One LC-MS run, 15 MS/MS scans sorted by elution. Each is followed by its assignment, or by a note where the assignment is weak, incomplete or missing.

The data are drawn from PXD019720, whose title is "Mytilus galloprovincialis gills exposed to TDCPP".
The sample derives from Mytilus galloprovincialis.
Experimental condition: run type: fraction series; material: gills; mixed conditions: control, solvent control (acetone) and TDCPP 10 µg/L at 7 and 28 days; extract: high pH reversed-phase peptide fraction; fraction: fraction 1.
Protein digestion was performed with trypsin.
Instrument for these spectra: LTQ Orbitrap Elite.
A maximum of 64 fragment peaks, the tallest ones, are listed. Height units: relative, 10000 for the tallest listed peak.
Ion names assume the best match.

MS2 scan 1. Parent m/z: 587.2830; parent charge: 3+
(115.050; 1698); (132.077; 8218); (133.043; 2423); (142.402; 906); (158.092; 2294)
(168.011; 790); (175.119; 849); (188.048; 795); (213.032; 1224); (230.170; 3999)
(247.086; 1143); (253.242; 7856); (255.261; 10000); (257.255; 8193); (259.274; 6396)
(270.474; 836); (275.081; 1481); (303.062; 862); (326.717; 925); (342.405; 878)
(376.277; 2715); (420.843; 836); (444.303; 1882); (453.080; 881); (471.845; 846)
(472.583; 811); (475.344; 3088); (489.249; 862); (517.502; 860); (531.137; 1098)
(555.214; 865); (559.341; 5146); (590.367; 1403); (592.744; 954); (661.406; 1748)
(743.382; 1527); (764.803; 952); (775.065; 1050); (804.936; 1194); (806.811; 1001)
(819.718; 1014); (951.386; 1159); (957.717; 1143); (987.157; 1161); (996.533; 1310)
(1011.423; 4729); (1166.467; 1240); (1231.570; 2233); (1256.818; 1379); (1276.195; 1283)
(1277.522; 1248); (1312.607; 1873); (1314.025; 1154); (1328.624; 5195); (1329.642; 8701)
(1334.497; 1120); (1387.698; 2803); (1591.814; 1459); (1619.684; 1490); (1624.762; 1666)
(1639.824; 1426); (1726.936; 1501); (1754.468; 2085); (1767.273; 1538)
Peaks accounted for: none
Best candidate: unassigned

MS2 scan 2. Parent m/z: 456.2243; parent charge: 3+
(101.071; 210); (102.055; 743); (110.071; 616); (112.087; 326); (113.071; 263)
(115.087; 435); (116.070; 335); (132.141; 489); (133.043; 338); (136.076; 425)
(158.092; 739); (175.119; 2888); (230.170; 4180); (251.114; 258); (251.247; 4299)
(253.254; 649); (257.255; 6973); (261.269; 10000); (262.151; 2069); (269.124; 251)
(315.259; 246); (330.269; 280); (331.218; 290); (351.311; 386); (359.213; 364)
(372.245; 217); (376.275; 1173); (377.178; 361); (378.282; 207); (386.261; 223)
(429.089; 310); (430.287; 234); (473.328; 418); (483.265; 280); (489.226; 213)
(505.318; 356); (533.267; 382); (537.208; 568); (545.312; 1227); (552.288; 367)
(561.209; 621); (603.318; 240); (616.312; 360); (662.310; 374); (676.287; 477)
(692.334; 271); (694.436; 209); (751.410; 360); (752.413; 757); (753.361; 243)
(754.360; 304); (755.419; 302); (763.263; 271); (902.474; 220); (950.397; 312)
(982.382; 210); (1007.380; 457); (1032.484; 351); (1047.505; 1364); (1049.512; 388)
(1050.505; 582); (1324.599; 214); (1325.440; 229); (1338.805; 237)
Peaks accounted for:
immonium E 102.055
immonium R-NH3 112.087
immonium C(cam) 133.043
y1-NH3 158.092
y1 175.119
tag ion 230.170
y2 262.151
a1 315.259
y3 377.178
b2 430.287
y4 537.208
b3 545.312
y5-NH3 676.287
y8-NH3 1007.380
Best candidate: [+229.1629]-ISDERC[+57.0215]DSR (0.95)

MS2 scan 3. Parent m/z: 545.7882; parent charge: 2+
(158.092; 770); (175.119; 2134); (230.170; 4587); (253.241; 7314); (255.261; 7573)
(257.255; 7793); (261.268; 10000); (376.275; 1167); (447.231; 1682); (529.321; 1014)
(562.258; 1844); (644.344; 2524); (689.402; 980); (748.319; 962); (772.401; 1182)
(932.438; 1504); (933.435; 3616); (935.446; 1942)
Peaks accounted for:
y1-NH3 158.092
y1 175.119
tag ion 230.170
y4 447.231
b3 529.321
y5 562.258
b4 644.344
y7 748.319
b5 772.401
Best candidate: [+229.1629]-LADDQSGR (0.90)

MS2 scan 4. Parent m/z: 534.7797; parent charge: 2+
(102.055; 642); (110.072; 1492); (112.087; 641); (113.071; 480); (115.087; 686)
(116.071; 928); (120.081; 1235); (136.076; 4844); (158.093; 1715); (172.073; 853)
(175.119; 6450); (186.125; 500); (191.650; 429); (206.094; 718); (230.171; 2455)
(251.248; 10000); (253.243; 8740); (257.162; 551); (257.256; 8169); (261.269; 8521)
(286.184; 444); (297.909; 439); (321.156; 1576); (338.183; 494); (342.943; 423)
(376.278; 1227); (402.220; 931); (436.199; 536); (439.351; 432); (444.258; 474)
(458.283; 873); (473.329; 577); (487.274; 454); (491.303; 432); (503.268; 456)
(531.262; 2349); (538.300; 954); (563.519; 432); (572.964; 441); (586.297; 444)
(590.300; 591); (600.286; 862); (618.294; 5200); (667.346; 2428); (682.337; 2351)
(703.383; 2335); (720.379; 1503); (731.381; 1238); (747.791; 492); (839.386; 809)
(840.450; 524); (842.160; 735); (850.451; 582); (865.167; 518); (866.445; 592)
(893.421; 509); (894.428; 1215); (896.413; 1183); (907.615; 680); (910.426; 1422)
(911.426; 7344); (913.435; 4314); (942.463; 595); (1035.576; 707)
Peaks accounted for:
immonium E 102.055
immonium R-NH3 112.087
immonium Y 136.076
y1-NH3 158.093
y1 175.119
tag ion 230.171
y2-NH3 321.156
y2 338.183
b2 402.220
a3 503.268
b3 531.262
y4 538.300
a4 590.300
b4-H2O 600.286
b4 618.294
y5 667.346
a5 703.383
b5 731.381
Best candidate: [+229.1629]-GDESIYR (0.60)

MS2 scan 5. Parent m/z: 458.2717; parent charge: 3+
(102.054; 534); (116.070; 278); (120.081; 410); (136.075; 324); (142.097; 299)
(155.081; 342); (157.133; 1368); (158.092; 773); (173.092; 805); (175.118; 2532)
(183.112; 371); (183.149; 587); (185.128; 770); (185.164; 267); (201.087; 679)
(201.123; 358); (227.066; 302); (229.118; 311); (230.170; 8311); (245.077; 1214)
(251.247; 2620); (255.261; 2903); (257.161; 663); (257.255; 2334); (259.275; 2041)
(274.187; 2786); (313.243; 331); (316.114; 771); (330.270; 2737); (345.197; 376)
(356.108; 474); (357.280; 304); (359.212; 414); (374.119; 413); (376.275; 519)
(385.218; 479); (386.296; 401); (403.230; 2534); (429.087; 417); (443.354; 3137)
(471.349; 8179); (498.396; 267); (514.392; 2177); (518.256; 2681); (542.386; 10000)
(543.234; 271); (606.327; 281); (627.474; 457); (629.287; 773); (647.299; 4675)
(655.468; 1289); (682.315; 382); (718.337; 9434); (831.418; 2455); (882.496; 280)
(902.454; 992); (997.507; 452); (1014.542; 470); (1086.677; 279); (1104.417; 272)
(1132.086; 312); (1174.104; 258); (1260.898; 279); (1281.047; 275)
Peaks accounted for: none
Best candidate: not identified

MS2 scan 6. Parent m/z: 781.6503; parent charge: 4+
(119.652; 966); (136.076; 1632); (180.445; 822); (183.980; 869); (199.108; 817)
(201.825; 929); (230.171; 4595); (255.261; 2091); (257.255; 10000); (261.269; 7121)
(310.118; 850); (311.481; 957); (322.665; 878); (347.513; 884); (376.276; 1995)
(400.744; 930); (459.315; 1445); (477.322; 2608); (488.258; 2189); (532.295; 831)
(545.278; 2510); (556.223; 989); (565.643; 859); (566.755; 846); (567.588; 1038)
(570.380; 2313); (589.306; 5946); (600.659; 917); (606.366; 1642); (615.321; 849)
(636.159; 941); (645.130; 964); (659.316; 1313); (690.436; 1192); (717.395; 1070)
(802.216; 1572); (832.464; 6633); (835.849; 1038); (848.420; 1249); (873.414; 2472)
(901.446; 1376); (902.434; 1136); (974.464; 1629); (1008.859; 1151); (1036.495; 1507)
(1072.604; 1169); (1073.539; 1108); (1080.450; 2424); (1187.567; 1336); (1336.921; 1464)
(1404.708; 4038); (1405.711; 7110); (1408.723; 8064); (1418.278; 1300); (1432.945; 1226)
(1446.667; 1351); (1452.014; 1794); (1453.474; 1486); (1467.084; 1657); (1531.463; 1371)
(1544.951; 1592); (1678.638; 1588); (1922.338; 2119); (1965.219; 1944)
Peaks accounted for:
tag ion 230.171
y1 376.276
y2-H2O 459.315
y2 477.322
b2 488.258
b3 589.306
y3 606.366
y4-H2O 717.395
y5 832.464
b6 901.446
b15-H2O(2+) 1073.539
Best candidate: [+229.1629]-EETPQSESTK[+229.1629]TEETQQPEETK[+229.1629] (0.90)

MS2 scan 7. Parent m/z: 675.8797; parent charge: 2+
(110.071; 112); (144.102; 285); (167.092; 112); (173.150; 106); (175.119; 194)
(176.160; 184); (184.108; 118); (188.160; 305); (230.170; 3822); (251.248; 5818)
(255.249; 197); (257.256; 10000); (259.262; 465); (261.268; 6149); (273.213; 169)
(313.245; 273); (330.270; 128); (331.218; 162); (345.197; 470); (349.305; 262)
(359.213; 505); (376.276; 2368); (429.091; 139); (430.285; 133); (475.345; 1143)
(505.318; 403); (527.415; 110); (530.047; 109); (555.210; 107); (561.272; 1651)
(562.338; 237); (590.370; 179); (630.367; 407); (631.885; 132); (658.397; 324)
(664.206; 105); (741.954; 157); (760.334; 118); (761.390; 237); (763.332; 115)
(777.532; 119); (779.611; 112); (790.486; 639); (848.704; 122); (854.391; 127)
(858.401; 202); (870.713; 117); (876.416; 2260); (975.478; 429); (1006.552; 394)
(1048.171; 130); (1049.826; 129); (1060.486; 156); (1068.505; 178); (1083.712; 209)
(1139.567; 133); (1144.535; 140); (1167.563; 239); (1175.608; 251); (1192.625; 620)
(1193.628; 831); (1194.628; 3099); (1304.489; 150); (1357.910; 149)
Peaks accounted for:
tag ion 230.170
b1 345.197
y1 376.276
y2 475.345
b3 561.272
y3 590.370
b5 761.390
y5 790.486
b6-H2O 858.401
b6 876.416
b7 975.478
y7 1006.552
Best candidate: [+229.1629]-DTDLSDVK[+229.1629] (0.50)

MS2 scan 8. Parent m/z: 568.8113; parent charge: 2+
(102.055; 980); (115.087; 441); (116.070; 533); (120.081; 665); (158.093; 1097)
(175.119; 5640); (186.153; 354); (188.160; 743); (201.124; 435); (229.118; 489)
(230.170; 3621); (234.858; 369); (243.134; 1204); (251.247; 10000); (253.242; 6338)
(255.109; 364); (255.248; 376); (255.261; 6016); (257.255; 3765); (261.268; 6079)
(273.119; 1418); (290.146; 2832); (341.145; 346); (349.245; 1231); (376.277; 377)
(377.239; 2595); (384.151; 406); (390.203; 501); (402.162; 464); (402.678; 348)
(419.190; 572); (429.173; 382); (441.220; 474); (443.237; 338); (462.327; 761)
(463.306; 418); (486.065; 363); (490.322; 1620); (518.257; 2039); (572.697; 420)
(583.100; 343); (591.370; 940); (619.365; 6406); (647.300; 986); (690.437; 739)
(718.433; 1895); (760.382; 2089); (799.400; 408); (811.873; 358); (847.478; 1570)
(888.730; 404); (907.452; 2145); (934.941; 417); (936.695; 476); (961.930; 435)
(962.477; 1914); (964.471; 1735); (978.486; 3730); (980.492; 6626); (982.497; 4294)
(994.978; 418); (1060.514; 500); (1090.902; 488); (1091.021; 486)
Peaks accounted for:
immonium E 102.055
immonium F 120.081
y1-NH3 158.093
y1 175.119
tag ion 230.170
y2-NH3 273.119
y2 290.146
a1 349.245
b1 377.239
a2 462.327
b2 490.322
y4 518.257
a3 591.370
b3 619.365
y5 647.300
y6 760.382
b5 847.478
Best candidate: [+229.1629]-FLEDLDR (0.50)

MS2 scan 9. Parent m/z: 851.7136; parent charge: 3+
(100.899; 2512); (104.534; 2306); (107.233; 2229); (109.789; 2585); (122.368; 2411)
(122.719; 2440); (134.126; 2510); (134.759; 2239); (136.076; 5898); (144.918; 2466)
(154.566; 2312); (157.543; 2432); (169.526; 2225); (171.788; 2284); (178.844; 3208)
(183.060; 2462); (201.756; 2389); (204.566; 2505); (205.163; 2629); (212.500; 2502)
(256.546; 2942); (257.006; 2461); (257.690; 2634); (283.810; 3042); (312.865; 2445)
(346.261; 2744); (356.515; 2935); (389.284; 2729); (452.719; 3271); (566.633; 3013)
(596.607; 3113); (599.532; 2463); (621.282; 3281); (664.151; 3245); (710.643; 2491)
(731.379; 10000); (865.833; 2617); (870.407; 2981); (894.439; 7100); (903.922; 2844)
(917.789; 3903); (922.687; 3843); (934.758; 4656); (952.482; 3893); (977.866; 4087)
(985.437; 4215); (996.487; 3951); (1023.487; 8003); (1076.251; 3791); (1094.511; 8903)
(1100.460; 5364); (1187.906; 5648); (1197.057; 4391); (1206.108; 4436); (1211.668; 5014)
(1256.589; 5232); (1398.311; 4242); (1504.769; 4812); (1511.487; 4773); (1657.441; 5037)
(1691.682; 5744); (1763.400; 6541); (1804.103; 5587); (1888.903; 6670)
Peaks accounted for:
immonium Y 136.076
b5 731.379
y9 870.407
b6 894.439
y10 985.437
b7 1023.487
b8 1094.511
y11 1100.460
Best candidate: [+229.1629]-SGVEEYEAMEVDDSDGGPGPQR (0.90)

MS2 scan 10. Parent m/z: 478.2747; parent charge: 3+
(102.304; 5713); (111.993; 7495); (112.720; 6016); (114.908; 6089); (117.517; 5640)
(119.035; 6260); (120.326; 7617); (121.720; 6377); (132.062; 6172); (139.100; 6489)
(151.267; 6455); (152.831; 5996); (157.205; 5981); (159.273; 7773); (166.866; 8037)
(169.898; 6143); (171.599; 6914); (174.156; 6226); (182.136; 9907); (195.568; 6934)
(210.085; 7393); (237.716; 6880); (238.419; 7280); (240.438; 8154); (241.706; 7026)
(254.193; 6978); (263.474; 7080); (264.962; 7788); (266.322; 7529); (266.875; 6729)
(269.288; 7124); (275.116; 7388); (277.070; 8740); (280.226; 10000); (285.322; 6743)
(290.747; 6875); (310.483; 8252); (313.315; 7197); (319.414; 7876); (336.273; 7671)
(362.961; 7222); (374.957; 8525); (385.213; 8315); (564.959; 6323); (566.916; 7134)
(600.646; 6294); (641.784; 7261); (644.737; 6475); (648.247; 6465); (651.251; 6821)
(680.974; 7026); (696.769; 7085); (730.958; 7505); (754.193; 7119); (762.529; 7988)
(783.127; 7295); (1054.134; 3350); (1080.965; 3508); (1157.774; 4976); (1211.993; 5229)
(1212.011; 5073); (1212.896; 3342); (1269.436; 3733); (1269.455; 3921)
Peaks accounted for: none
Best candidate: unknown

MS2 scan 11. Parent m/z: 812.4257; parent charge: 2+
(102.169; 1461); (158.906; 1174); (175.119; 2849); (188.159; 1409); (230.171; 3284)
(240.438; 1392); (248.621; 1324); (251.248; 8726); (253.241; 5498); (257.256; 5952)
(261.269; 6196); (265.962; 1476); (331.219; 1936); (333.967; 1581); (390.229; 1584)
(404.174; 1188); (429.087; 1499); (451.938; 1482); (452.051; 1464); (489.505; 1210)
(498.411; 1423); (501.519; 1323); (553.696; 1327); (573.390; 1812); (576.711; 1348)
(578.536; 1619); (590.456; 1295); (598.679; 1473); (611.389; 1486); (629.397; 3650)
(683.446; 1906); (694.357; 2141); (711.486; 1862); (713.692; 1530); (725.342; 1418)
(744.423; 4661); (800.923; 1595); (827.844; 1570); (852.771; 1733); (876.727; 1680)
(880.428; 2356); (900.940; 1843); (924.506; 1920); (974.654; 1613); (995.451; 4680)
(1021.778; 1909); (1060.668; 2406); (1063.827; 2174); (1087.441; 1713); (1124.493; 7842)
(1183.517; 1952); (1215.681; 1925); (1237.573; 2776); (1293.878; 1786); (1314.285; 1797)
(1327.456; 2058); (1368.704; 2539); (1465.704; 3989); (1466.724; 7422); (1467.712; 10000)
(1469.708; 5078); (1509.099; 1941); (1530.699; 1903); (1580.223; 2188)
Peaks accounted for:
y1 175.119
tag ion 230.171
b1 331.219
y5-H2O 611.389
y5 629.397
b4 694.357
y6 744.423
b6 880.428
b7 995.451
b8 1124.493
b9 1237.573
Best candidate: [+229.1629]-TFSEADDEIVLR (0.90)

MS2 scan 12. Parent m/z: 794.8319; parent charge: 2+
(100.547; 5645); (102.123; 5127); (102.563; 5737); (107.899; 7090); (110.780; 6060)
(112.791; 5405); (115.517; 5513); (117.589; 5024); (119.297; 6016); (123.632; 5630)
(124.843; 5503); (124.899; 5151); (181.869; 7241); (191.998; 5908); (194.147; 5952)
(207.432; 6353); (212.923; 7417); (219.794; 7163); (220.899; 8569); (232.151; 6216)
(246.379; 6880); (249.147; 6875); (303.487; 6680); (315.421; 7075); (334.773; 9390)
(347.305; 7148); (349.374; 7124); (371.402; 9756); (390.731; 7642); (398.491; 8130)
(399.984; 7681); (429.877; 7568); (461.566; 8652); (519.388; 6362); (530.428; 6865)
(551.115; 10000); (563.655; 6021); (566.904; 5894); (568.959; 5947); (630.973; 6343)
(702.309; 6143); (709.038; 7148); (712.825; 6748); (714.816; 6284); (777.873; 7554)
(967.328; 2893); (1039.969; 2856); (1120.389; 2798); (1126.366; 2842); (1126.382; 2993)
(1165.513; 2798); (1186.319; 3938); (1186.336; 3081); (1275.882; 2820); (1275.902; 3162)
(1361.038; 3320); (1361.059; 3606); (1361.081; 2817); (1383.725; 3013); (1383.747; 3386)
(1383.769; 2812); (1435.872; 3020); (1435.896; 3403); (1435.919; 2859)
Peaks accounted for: none
Best candidate: unassigned

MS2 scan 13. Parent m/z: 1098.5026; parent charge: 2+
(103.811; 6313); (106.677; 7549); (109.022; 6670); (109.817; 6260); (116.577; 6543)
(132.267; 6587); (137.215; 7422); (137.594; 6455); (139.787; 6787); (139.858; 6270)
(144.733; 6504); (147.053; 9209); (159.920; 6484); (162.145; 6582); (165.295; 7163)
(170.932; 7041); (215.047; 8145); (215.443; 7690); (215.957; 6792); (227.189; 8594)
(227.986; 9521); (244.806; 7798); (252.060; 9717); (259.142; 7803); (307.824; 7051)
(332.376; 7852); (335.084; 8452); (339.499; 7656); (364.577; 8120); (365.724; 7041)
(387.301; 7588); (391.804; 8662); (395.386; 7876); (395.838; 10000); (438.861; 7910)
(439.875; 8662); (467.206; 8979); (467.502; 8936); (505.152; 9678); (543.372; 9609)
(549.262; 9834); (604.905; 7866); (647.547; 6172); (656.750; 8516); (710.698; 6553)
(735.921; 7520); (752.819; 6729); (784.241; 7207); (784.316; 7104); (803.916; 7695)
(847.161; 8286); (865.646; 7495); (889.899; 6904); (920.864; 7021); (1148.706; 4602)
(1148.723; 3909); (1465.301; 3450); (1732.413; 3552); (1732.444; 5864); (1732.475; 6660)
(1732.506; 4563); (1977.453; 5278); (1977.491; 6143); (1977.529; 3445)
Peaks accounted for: none
Best candidate: not identified

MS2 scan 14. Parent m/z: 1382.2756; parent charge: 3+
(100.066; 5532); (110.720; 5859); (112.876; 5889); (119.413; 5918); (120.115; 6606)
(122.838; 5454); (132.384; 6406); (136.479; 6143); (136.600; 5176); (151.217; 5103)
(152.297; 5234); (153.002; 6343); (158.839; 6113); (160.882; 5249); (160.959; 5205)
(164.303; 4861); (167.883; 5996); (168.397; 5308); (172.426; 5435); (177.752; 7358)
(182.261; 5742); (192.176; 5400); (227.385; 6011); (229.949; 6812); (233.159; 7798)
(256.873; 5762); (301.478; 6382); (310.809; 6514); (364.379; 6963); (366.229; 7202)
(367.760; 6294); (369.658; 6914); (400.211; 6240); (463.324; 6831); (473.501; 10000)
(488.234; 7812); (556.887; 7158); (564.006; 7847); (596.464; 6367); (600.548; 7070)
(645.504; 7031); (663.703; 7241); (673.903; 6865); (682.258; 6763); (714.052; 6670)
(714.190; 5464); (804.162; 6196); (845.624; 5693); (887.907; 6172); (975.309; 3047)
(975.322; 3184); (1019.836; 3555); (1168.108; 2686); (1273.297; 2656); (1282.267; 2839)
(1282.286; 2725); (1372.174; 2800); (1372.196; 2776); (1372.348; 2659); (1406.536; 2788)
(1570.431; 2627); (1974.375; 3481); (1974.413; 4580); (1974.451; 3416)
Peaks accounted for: none
Best candidate: no confident match

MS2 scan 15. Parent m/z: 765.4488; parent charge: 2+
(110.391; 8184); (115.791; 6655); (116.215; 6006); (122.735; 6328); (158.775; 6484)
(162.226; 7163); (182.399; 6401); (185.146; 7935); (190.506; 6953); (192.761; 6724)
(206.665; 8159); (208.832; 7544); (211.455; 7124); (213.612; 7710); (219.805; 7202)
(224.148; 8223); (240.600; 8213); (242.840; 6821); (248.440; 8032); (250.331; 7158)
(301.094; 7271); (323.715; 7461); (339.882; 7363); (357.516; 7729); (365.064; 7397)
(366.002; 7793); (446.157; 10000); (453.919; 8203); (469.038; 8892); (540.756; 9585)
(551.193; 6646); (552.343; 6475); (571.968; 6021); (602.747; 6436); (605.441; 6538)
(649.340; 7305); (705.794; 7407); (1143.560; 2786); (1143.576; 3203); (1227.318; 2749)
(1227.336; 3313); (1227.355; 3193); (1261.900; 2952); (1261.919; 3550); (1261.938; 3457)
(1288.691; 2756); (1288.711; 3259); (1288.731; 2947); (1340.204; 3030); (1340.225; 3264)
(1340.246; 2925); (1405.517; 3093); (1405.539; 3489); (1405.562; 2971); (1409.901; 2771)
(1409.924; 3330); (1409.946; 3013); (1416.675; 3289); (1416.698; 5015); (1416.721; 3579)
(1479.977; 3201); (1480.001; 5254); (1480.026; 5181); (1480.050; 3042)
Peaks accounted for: none
Best candidate: not identified